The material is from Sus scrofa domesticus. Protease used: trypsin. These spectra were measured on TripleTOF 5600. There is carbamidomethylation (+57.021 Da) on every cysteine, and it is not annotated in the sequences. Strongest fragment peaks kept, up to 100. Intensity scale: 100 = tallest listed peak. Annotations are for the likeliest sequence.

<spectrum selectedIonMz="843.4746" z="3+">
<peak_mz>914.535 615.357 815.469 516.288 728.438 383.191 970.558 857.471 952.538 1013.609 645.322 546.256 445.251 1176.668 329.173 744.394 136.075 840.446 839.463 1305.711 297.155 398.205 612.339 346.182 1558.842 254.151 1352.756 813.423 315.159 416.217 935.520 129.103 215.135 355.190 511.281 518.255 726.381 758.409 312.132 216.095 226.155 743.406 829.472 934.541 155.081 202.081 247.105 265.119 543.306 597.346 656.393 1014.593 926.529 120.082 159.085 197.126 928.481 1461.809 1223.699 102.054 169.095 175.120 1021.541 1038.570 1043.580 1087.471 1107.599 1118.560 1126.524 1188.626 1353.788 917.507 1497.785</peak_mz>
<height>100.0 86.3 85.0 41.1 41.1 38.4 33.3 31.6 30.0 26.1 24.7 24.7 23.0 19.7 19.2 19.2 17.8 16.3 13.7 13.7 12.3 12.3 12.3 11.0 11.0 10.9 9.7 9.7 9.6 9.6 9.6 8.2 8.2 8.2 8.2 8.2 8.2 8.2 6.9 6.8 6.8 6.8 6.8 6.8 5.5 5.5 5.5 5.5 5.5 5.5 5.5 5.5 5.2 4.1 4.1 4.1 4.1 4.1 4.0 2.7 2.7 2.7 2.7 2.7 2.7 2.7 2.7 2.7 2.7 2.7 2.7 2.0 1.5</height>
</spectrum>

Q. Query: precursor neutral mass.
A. M = (m/z − 1.00728) × 3 = 2527.402 Da.

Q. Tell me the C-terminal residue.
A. Arginine [R].

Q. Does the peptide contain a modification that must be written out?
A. Nope.

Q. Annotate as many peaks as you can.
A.
m/z 175.120: y1
m/z 346.182: y3
m/z 445.251: y4
m/z 516.288: y5
m/z 615.357: y6
m/z 728.438: y7
m/z 815.469: y8
m/z 914.535: y9
m/z 1013.609: y10
m/z 1176.668: y11
m/z 1305.711: y12
m/z 1461.809: y14
m/z 1558.842: y15
m/z 202.081: b2
m/z 416.217: b4
m/z 744.394: b7
m/z 857.471: b8
m/z 970.558: b9
m/z 1223.699: b12
m/z 1352.756: b13
m/z 297.155: b3-H2O
m/z 398.205: b4-H2O
m/z 511.281: b5-H2O
m/z 612.339: b6-H2O
m/z 726.381: b7-H2O
m/z 839.463: b8-H2O
m/z 840.446: b8-NH3
m/z 952.538: b9-H2O
m/z 1107.599: b11-NH3
m/z 1497.785: b14-H2O
m/z 829.472: a8
m/z 155.081: internal-PG
m/z 216.095: internal-TN
m/z 254.151: internal-PGV
m/z 383.191: internal-PGVE
m/z 546.256: internal-PGVEY
m/z 645.322: internal-PGVEYV
m/z 102.054: immonium E
m/z 136.075: immonium Y

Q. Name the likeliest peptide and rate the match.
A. NSITLTNLIPGVEYVVSIVAVNGR
Probability correct: 0.99

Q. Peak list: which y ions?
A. y1, y3, y4, y5, y6, y7, y8, y9, y10, y11, y12, y14 and y15.

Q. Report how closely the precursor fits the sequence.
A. Expected m/z 843.4743; deviation +0.4 ppm.

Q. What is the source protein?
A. Fibronectin (FN1, A0A8D1VDG8), residues 1503 to 1526; it is shared, with other genes numbering 7.

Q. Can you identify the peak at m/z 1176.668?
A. m/z 1176.668 is y11: the last 11 residues (YVVSIVAVNGR), charge 1+.